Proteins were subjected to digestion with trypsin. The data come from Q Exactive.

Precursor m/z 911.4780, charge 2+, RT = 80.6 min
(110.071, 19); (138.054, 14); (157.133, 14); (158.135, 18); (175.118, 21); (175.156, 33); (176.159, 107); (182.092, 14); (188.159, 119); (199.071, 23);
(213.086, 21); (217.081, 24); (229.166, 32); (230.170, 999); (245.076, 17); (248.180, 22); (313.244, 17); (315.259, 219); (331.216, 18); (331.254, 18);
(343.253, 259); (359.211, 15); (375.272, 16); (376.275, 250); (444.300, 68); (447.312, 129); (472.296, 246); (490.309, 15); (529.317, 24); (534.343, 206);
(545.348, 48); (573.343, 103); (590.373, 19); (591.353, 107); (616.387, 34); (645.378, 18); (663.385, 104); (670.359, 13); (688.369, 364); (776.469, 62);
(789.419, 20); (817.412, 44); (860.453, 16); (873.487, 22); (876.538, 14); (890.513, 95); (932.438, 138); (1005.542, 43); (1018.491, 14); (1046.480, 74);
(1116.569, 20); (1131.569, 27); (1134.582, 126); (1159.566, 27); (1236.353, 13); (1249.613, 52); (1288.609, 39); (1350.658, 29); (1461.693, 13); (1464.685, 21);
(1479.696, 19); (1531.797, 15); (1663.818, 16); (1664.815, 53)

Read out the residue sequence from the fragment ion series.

For precursor m/z 911.4780 and charge 2+: neutral mass 1820.941 Da.

y-ion series, C-terminus onward, starting at 19.018 (water plus a proton):
y1 376.275: +357.257 = K(+229.16)
y2 447.312: +71.037 = A
y3 534.343: +87.031 = S
y4 663.385: +129.042 = E
y5 776.469: +113.084 = L/I
y6 890.513: +114.044 = N
y7 1005.542: +115.029 = a mass that would fit D
y8 1134.582: +129.040 = E
y9 1249.613: +115.031 = a mass that would fit D
y10 1350.658: +101.045 = T
y11 1479.696: +129.038 = E
Intact peptide (MH+) less the final y ion: 342.25 = L/I with the terminal +229.16

In the b series, reading runs from the N-terminus and begins at a proton (1.007):
b1 343.253: +342.246 = L/I with the terminal +229.16
b2 472.296: +129.043 = E
b3 573.343: +101.047 = T
b4 688.369: +115.026 = a mass that would fit D
b5 817.412: +129.043 = E
b6 932.438: +115.026 = a mass that would fit D
b7 1046.480: +114.042 = N
b8 1159.566: +113.086 = L/I
b9 1288.609: +129.043 = E
The last b ion falls 515.33 short of MH+ minus water, which corresponds to an unassigned stretch

These singly charged ions give only part of the sequence: [TMT6plex]-LET<115.026>E<115.026>NLESAK[TMT6plex]. Leu and Ile weigh the same, so both are written L.

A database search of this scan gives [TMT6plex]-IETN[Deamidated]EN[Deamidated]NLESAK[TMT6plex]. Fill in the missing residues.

N[Deamidated] weighs 115.027, for the gap of 115.026.
N[Deamidated] weighs 115.027, for the gap of 115.026.
Whole peptide: calculated 1820.941 Da, measured 1820.941.

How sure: secure, 99%
Marked peaks:
m/z 376.275: y1
m/z 447.312: y2
m/z 534.343: y3
m/z 663.385: y4
m/z 776.469: y5
m/z 890.513: y6
m/z 1005.542: y7
m/z 1134.582: y8
m/z 1249.613: y9
m/z 1350.658: y10
m/z 1479.696: y11
m/z 343.253: b1
m/z 472.296: b2
m/z 573.343: b3
m/z 688.369: b4
m/z 817.412: b5
m/z 932.438: b6
m/z 1046.480: b7
m/z 1159.566: b8
m/z 1288.609: b9
m/z 645.378: y4-H2O
m/z 873.487: y6-NH3
m/z 1116.569: y8-H2O
m/z 1461.693: y11-H2O
m/z 670.359: b4-H2O
m/z 315.259: a1
m/z 444.300: a2
m/z 545.348: a3
m/z 789.419: a5
m/z 1018.491: a7
m/z 1131.569: a8
m/z 199.071: internal TN[Deamidated]-H2O
m/z 217.081: internal TN[Deamidated]
m/z 245.076: internal N[Deamidated]E
m/z 230.170: tag ion